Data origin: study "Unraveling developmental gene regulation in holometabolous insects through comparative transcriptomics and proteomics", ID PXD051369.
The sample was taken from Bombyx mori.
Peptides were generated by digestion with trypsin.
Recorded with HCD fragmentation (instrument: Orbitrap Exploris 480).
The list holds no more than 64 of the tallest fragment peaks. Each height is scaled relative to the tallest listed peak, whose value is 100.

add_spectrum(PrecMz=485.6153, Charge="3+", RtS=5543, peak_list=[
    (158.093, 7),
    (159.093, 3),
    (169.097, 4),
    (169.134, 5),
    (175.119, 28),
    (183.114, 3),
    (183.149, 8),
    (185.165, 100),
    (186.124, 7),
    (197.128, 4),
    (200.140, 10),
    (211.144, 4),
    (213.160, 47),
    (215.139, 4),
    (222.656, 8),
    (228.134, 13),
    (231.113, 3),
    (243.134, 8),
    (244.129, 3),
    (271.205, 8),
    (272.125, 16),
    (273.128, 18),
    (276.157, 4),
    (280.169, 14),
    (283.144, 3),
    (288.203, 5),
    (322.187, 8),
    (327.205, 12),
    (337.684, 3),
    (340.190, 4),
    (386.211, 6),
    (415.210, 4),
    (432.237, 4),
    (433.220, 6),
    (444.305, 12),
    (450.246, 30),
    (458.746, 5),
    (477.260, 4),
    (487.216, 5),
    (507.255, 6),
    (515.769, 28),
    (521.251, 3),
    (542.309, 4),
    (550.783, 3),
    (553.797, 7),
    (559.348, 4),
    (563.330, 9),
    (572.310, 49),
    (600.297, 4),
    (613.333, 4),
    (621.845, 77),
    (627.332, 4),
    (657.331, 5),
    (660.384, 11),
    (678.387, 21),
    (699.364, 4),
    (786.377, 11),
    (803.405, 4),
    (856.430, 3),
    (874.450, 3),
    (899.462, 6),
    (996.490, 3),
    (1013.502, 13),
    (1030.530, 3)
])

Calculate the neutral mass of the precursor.
1453.824 Da. Working: subtract the proton mass 1.00728 from the m/z, then multiply by 3.

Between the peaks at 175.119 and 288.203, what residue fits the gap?
Gap 113.084: leucine or isoleucine (L/I), residue mass 113.084.

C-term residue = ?
Arginine (R).

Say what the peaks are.
158.09	y_1-NH3
175.12	y_1
185.17	a_2
200.14	int IN-CO
213.16	b_2
215.14	int IE-CO
222.66	y_3++
228.13	int IN
243.13	int IE
280.17	y_4++
288.20	y_2
327.21	int VIN
337.68	y_5++
444.31	y_3
458.75	y_7++
507.26	y_8-NH3++
515.77	y_8++
542.31	y_4-NH3
572.31	y_9++
613.33	y_10-NH3++
621.85	y_10++
657.33	y_5-NH3
678.39	y_11++
786.38	y_6-NH3
803.41	y_6
899.46	y_7-NH3
1013.50	y_8-NH3
1030.53	y_8

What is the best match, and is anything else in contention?
VLVINIEDDRIR
Confidence: 0.99
Other possibilities: -

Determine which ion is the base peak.
The peak at m/z 185.165 belongs to a_2, i.e. the first 2 residues (VL), charge 1+, minus CO.

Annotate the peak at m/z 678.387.
It is y_11++ at m/z 678.387: the last 11 residues (LVINIEDDRIR), charge 2+.

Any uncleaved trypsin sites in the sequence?
Yes, 1: after R10.

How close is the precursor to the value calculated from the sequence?
The calculated m/z comes out at 485.6157, for an error of -0.8 ppm.